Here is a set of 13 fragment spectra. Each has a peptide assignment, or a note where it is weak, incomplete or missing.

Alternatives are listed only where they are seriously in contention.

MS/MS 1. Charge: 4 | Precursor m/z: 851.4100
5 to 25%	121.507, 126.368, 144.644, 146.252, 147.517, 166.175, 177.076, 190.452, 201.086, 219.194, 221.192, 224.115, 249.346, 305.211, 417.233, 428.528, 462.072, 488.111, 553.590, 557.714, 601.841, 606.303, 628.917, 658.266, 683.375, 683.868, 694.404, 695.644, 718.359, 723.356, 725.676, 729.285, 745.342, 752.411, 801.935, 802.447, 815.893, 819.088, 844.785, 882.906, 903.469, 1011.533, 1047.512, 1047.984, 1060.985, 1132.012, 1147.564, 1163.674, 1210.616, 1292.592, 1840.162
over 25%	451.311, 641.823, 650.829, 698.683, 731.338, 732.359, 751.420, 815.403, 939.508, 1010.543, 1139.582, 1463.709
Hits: no peptide assigned

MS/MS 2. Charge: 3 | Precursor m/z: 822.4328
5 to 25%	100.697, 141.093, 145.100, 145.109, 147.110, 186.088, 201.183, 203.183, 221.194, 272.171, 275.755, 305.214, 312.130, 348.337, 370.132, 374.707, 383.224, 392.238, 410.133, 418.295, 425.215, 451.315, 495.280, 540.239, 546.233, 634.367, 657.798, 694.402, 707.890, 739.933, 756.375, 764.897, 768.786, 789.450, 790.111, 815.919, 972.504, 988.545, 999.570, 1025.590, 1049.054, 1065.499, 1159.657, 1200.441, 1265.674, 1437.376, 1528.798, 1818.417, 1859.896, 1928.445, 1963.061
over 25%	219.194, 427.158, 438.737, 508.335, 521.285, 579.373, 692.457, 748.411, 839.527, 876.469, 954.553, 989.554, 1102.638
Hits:
* (itraq8)-SEINQLLGS(ph)NADFLAGK(itraq8) (confidence 0.99)
Calculated monoisotopic mass: 2464.2824 Da
Bond coverage: 15 of 16
Order taken from the database: S9-N10
Matched peaks:
- y3, 579.373
- y2, 508.335
- b5, 876.469
- b6, 989.554
- b7, 1102.638
- y4, 692.457
- b4, 748.411
- y5, 839.527
- y6, 954.553
- b2, 521.285
- b3, 634.367
- y1, 451.315
- y10-H3PO4, 1265.674
- y7, 1025.590
- b8, 1159.657
- b12-H3PO4, 1528.798
- y16-H3PO4++, 988.545
- b1, 392.238
- internal-NA, 186.088
- tag ion, 305.214

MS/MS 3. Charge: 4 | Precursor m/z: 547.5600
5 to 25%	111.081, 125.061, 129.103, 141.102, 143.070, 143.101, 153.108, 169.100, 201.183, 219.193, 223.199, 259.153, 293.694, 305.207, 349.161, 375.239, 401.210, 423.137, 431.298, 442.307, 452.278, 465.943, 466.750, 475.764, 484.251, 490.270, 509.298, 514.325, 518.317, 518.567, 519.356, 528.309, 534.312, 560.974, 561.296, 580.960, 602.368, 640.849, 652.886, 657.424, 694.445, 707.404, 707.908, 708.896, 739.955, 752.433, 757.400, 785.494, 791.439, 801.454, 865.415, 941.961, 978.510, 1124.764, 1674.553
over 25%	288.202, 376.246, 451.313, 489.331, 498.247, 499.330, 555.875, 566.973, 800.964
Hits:
* (itraq8)-ALPAQTS(ph)VK(itraq8)LSDLR (confidence 0.85)
* (itraq8)-ALPAQTSVK(itraq8)LS(ph)DLR (confidence 0.05)
The peaks do not settle the modification site.
Calculated monoisotopic mass: 2186.2285 Da
Bond coverage: 8 of 13
Order taken from the database: T6-V8, K9-L10, S11-D12, L13-R14
Matched peaks, taking the likeliest candidate:
- b2, 489.331
- b1, 376.246
- y12+++, 566.973
- y2, 288.202
- y12-H3PO4++, 800.964
- y6++, 518.317
- tag ion, 305.207
- y9-H3PO4++, 652.886
- y10-NH3++, 757.400
- b4, 657.424
- y8-H3PO4++, 602.368
- b5, 785.494
- y11++, 801.454
- y4, 490.270
- y11-H3PO4++, 752.433

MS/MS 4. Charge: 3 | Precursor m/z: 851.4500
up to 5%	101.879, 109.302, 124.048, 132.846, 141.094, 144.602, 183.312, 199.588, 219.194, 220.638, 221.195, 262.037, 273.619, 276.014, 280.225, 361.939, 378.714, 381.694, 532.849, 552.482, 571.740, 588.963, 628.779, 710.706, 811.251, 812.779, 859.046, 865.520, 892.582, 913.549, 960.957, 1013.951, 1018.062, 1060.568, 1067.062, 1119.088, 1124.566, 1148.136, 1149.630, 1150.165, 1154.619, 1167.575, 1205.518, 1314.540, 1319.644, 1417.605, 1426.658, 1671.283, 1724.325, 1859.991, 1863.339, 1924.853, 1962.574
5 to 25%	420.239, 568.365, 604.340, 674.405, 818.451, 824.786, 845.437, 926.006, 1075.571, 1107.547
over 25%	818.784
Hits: no confident match

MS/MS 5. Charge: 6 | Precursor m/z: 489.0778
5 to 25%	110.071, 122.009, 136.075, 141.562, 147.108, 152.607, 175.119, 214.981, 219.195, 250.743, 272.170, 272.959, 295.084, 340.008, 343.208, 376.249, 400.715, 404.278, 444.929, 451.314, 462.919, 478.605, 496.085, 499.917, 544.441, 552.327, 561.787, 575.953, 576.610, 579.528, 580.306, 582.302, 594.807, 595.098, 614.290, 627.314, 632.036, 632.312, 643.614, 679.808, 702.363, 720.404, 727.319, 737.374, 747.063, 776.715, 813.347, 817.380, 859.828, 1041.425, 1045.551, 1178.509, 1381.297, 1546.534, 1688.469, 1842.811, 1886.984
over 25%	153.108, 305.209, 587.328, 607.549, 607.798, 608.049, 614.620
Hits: unidentified

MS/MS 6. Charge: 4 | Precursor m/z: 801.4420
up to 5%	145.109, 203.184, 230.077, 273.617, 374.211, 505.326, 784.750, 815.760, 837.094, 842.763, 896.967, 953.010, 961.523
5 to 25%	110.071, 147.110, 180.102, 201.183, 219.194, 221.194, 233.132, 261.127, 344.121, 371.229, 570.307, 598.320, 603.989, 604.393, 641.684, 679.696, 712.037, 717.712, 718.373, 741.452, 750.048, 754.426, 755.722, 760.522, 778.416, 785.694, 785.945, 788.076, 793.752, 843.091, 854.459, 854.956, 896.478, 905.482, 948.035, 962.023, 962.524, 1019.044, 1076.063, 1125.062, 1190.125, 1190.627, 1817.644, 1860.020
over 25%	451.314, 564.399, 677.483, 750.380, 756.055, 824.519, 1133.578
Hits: no confident match

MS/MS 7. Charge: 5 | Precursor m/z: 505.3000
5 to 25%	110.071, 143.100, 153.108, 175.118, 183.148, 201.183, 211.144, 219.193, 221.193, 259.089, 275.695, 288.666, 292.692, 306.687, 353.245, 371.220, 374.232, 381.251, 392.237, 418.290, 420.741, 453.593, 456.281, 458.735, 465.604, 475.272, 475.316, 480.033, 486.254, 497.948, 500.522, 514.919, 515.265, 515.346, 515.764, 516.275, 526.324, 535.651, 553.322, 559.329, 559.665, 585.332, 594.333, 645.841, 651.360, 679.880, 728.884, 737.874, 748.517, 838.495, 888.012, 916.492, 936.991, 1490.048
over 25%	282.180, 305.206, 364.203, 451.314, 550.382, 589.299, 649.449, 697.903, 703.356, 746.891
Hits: not identified

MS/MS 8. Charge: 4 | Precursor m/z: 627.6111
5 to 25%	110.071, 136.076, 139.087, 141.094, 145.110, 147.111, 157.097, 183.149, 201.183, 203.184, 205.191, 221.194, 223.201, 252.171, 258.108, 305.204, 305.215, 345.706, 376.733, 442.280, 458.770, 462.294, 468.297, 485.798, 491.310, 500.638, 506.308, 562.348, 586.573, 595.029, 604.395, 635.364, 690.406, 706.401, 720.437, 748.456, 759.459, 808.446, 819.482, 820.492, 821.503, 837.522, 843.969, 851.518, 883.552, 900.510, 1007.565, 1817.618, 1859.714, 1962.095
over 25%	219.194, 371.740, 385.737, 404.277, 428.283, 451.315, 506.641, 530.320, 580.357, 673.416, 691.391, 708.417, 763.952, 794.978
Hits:
* (itraq8)-VSIS(ph)PISK(itraq8)DAIQEK(itraq8) (confidence 0.99)
Calculated monoisotopic mass: 2506.4176 Da
Bond coverage: 12 of 13
Order taken from the database: S4-P5
Matched peaks:
- y2, 580.357
- y3, 708.417
- b10-H3PO4++, 794.978
- y1, 451.315
- y8++, 763.952
- b4-H3PO4, 673.416
- b1, 404.277
- y3-NH3, 691.391
- y3-H2O++, 345.706
- b9-H3PO4++, 759.459
- b2, 491.310
- internal-SK(itraq8)DA, 706.401
- internal-SK(itraq8)D, 635.364
- y4, 821.503
- b11-H3PO4++, 851.518
- y2-H2O, 562.348
- b11++, 900.510
- b9++, 808.446
- tag ion, 305.215
- y3-H2O, 690.406
- b10++, 843.969
- y9++, 820.492
- b3, 604.395
- y6, 1007.565
- internal-ISK(itraq8)D, 748.456
- b6-H3PO4, 883.552
- y7++, 720.437
- internal-QE, 258.108

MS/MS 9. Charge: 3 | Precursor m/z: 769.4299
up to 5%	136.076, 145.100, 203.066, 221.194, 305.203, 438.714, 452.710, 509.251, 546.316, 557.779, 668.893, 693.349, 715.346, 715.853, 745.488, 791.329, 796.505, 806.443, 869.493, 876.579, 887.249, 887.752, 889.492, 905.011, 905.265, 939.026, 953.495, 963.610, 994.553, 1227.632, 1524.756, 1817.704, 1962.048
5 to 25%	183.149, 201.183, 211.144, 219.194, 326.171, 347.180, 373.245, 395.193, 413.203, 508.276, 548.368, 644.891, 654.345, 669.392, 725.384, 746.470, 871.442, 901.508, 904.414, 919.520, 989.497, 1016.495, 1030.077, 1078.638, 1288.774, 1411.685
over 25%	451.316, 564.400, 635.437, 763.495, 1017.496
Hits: not identified

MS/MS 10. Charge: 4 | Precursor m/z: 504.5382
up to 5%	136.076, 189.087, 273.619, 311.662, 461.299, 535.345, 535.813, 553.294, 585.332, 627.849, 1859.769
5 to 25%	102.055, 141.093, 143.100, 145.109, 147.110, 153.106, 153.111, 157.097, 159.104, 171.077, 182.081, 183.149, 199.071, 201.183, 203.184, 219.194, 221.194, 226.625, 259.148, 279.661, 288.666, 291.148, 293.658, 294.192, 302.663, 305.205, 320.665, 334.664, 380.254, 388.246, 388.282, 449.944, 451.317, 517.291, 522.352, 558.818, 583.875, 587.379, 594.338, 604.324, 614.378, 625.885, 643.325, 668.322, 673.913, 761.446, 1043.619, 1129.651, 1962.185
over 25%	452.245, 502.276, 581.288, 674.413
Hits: no reliable match

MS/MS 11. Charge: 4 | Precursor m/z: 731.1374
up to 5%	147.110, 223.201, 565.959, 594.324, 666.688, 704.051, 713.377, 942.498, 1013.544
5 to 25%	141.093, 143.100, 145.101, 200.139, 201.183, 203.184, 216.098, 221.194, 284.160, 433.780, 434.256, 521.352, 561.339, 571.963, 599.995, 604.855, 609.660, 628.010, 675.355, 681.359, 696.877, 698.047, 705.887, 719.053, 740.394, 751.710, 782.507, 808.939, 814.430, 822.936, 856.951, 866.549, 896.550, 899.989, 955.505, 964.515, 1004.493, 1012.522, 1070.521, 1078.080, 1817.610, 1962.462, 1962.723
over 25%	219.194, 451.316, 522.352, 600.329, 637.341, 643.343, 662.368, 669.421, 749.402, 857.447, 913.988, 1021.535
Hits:
* (itraq8)-EK(itraq8)PSASDSSFS(ph)LTNLFAK(itraq8) (confidence 0.70)
* (itraq8)-EK(itraq8)PSASDS(ph)SFSLTNLFAK(itraq8) (confidence 0.10)
* (itraq8)-EK(itraq8)PSASDSS(ph)FSLTNLFAK(itraq8) (confidence 0.10)
* (itraq8)-EK(itraq8)PSASDSSFSLT(ph)NLFAK(itraq8) (confidence 0.05)
The peaks do not settle the modification site.
Matched peaks, taking the likeliest candidate:
- y3, 669.421
- y2, 522.352
- y1, 451.316
- b14-H3PO4++, 1021.535
- b9++, 749.402
- b12-H3PO4++, 913.988
- b7++, 662.368
- b2++, 433.780
- b8++, 705.887
- y4, 782.507
- b9-H2O++, 740.394
- y5, 896.550
- b2, 866.549
- b10++, 822.936
- b13-H3PO4++, 964.515
- b14++, 1070.521
- b8-H2O++, 696.877
- b13-H2O++, 1004.493
- internal-TN, 216.098
- b15-H3PO4++, 1078.080
- b5++, 561.339
- b6++, 604.855
- b1, 434.256
- b10-NH3++, 814.430

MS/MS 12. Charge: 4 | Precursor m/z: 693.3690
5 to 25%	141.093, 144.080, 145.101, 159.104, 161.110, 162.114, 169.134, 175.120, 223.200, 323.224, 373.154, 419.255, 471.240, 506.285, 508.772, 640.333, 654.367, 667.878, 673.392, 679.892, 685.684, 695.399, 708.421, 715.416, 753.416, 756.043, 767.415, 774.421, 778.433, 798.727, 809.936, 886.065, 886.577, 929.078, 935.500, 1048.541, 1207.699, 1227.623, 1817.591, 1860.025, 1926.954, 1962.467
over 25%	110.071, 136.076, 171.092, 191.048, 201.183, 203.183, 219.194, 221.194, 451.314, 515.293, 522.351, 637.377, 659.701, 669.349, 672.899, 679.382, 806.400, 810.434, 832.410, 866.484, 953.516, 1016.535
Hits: no peptide assigned

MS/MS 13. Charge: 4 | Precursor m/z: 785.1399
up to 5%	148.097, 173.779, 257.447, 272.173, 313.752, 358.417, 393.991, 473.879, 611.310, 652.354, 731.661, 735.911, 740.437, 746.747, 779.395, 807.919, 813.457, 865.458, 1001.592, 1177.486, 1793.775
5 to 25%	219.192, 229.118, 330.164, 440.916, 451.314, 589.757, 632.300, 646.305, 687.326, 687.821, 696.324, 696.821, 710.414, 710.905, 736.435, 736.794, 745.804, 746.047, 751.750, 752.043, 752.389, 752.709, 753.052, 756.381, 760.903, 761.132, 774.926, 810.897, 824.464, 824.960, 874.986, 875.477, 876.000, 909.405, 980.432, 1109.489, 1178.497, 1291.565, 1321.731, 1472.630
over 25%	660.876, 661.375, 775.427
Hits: not identified

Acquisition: Taxonomy: Phaeodactylum tricornutum. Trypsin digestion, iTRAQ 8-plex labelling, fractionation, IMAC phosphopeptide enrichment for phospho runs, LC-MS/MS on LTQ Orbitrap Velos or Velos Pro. The mass spectrometer used for acquisition was LTQ Orbitrap Velos.